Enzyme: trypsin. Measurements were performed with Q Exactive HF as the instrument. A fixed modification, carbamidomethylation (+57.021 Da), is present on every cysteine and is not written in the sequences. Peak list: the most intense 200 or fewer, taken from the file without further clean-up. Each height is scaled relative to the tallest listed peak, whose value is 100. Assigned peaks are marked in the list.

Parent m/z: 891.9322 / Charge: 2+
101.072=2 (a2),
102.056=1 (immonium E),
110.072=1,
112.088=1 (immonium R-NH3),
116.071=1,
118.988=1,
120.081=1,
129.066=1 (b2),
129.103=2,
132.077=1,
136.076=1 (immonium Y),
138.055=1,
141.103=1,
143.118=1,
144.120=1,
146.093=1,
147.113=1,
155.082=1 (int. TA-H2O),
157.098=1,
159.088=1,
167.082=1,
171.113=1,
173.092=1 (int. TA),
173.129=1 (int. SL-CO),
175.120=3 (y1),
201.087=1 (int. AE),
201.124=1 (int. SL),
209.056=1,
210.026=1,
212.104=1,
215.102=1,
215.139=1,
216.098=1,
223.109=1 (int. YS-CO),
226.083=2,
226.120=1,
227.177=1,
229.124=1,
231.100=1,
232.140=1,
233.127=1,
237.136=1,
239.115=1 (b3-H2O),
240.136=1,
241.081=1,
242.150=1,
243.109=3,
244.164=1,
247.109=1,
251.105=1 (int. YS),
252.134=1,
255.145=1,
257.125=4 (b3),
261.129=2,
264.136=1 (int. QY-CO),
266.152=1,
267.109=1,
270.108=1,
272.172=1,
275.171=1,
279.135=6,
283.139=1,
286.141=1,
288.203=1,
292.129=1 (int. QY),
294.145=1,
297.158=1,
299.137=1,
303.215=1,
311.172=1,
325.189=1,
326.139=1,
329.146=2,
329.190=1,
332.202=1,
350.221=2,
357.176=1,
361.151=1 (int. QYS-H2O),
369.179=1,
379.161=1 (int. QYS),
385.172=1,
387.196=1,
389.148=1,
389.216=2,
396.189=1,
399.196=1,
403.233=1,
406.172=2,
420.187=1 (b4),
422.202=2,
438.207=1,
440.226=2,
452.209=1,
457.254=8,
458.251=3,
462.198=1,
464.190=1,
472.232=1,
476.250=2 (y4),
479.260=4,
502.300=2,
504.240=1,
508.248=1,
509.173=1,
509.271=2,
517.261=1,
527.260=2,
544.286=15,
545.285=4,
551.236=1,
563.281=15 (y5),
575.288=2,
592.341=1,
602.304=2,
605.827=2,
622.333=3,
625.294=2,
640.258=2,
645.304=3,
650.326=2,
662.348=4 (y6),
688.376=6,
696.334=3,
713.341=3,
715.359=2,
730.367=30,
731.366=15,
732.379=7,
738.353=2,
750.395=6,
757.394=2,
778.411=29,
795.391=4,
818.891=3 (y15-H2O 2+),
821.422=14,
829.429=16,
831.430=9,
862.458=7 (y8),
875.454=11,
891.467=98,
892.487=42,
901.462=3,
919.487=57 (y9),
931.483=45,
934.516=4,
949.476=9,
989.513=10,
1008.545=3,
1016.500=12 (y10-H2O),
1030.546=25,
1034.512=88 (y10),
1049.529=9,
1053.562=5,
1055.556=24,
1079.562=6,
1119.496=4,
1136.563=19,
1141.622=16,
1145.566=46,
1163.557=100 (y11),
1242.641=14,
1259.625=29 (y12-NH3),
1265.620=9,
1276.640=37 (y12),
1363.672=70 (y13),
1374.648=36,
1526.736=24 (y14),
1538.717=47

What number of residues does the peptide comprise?
Peptide length = 17 residues.

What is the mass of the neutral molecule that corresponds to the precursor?
Result 1781.850 Da; calc: (m/z − 1.00728) × 2.

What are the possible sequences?
GAQYSLEN[+0.9840]GSIVSTAER (almost certain)

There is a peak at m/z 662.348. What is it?
What appears at m/z 662.348 is y6, namely the last 6 residues (VSTAER), charge 1+.

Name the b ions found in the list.
b2, b3 and b4.

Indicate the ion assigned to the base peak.
It is y11 at m/z 1163.557: the last 11 residues (ENGSIVSTAER), charge 1+.

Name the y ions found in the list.
y1, y4, y5, y6, y8, y9, y10, y11, y12, y13 and y14.